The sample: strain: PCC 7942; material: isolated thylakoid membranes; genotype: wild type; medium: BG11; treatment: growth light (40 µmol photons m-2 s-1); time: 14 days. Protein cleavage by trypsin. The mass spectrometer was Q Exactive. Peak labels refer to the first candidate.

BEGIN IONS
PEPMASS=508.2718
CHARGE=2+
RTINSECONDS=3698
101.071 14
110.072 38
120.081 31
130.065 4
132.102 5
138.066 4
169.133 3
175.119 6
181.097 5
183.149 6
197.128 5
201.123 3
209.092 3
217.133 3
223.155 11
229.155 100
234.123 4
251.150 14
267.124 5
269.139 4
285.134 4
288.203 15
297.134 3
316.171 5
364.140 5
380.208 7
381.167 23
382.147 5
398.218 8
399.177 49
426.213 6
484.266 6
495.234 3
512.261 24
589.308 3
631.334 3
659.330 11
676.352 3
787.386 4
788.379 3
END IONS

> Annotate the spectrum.
101.071 [Imm-Q], 110.072 [Imm-H], 120.081 [Imm-F], 132.102 [y(1)], 223.155 [internal-HL-CO], 229.155 [y(2)], 234.123 [a(2)], 251.150 [internal-HL], 285.134 [internal-FH], 381.167 [b(3)-H2O], 382.147 [b(3)-NH3], 398.218 [internal-FHL], 399.177 [b(3)], 484.266 [a(4)], 495.234 [b(4)-NH3], 512.261 [b(4)], 631.334 [a(5)], 659.330 [b(5)], 787.386 [b(6)]

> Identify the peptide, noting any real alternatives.
NFHLFQPL
How sure: confident, 98%
Alternative assignments: -

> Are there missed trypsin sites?
It has none.